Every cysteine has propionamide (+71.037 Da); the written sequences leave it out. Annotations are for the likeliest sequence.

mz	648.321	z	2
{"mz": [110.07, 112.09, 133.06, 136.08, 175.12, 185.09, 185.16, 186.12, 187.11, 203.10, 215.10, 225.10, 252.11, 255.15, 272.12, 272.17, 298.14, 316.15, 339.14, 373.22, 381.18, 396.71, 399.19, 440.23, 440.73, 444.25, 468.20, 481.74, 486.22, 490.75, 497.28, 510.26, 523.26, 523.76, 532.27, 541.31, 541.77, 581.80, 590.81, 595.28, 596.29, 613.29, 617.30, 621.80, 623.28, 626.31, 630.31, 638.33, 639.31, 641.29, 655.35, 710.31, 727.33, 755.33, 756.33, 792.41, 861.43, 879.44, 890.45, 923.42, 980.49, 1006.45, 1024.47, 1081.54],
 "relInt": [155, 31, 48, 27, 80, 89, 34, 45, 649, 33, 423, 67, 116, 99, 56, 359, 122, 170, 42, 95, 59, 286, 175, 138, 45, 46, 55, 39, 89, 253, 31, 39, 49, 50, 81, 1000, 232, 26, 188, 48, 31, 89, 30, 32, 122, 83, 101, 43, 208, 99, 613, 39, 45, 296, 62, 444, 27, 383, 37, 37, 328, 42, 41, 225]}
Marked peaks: y5 (541.31) | a2 (187.11) | y6 (655.35) | y7 (792.41) | b2 (215.10) | y8 (879.44) | y2 (272.17) | y9 (980.49) | b7 (755.33) | y7²⁺ (396.71) | y9²⁺ (490.75) | y10 (1081.54) | p-H2O²⁺ (639.31) | y11²⁺ (590.81) | b4-H2O (399.19) | b3 (316.15) | immonium H (110.07) | b6-H2O (623.28) | b3-H2O (298.14) | internal-HN (252.11) | y2-NH3 (255.15) | b6 (641.29) | y3 (373.22) | a6 (613.29) | b5-H2O (486.22) | internal-TT-H2O (185.09) | y10-H2O²⁺ (532.27) | y1 (175.12) | internal-SH (225.10) | y4 (444.25) | a7 (727.33) | y6-NH3 (638.33) | internal-SHN (339.14) | b10-H2O (1006.45) | b10 (1024.47) | y9-H2O²⁺ (481.74) | b9 (923.42) | internal-TT (203.10) | immonium R-NH3 (112.09) | y8-H2O (861.43) | y11-H2O²⁺ (581.80)
Potential peptides:
  DVTTSHNPATPR	very strong
Modifications: none
Elemental formula: C53H86N18O20
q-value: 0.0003
Protein: D-3-phosphoglycerate dehydrogenase (PHGDH, Q5EAD2)
Position in protein: 403-414
Protein's organism: Bos taurus
Precursor neutral mass: 1294.627 Da
Specificity: one end was not made by the enzyme

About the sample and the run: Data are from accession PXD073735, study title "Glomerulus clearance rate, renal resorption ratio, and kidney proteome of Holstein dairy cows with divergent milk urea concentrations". This sample is of Bos taurus origin. Enzyme used for proteolysis: trypsin. Spectrometer: Q Exactive HF.